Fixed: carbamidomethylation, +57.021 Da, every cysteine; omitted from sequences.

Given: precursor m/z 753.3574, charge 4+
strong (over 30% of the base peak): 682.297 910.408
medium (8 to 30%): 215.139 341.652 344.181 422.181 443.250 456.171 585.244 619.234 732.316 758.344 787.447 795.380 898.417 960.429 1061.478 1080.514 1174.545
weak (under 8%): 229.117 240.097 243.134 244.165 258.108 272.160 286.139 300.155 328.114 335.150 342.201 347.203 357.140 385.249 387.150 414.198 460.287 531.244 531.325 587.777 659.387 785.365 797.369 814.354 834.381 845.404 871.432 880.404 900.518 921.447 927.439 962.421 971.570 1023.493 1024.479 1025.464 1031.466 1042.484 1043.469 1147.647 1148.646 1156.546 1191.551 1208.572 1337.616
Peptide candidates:
* TIEVPDDQYILDAAEEQGIDLPYSCR: almost certain
Modifications: only the fixed ones
Elemental formula: C130H200N32O48S
Calculated monoisotopic mass: 3009.3913 Da
Share of listed intensity explained: 71%
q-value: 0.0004
Order taken from the database: T1-I2, P5-Q8, I10-E15, C25-R26
Matched peaks: y2 335.150, y3 422.181, y4 585.244, y5 682.297, y5^2 341.652, y6 795.380, y7 910.408, y8 1023.493, y9 1080.514, y10 1208.572, y11 1337.616, b2 215.139, b3 344.181, b4 443.250, b8 898.417, b9 1061.478, y10-NH3 1191.551, b8-H2O 880.404, b9-H2O 1043.469, b10-H2O 1156.546, EV internal 229.117, EQ-H2O internal 240.097, IE internal 243.134, EQ internal 258.108, GID internal 286.139, LDA internal 300.155, PDD internal 328.114, IEV internal 342.201, EEQ internal 387.150, QGID internal 414.198, PDDQ internal 456.171, PDDQY internal 619.234, PDDQYI internal 732.316

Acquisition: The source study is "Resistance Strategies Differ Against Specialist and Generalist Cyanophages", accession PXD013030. The sample: organism: Synechococcus; treatment: cyanophage infection. The peptides come from proteins digested with trypsin. Fragmentation by HCD; spectra measured on Q Exactive.